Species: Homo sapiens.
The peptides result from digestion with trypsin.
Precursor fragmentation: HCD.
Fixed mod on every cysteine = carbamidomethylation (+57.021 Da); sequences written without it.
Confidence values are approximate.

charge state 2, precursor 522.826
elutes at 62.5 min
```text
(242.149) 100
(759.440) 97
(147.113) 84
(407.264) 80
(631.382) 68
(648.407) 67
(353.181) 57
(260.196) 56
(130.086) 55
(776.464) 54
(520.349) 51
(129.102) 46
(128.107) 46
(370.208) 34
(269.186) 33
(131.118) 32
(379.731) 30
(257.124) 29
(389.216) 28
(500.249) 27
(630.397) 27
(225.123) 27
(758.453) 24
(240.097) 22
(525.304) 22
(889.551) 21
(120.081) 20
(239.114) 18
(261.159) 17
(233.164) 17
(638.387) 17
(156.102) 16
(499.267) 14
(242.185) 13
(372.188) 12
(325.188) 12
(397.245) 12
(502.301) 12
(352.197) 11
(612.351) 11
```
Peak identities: 120.081 (F immonium), 128.107 (a1), 129.102 (y1-H2O), 130.086 (y1-NH3), 147.113 (y1), 156.102 (b1), 233.164 (int LF-CO), 242.149 (int LQ), 242.185 (y2-H2O), 257.124 (int QQ), 260.196 (y2), 261.159 (int LF), 269.186 (b2), 370.208 (int LQQ), 389.216 (int QLF), 397.245 (b3), 407.264 (y3), 502.301 (int QLFL), 520.349 (y4), 525.304 (b4), 631.382 (y5-NH3), 638.387 (b5), 648.407 (y5), 759.440 (y6-NH3), 776.464 (y6), 889.551 (y7)
Leading candidate: (ac)-LLQQLFLK, firm, 99%
Mods: acetylation on the N-terminus; Matched intensity: 77%; Bonds covered: 7 of 7; Taxon: Homo sapiens